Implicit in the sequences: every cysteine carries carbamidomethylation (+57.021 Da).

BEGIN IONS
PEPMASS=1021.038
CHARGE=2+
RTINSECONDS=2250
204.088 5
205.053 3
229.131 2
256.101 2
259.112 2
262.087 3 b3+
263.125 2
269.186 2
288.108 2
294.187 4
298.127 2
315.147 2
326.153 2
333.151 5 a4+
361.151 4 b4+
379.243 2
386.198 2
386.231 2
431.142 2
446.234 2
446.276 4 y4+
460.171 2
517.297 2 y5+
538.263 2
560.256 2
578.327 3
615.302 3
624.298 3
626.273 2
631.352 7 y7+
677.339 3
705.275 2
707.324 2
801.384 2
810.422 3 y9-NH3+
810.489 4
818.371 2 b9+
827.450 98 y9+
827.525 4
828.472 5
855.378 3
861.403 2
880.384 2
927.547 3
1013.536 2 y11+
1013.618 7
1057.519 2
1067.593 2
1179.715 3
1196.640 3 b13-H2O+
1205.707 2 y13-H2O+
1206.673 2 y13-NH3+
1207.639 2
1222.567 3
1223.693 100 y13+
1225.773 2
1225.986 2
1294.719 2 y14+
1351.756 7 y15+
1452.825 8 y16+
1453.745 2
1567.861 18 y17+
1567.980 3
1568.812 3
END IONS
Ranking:
1. GM[+15.9949]GVIDTGAPLSVPVGGATLGR (prob. 99%)
Theoretical neutral mass: 2040.0674 Da
Neutral mass: 2040.061 Da
Order not fixed by the main ion series: G1-G3, P10-L11, S12-V13, P14-V15, T19-R22

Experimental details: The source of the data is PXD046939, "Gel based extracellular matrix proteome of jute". This one is from Corchorus olitorius. Recorded for this sample: strain: O-4; material: seedling. The protease used was trypsin. Acquisition was done on TripleTOF 6600.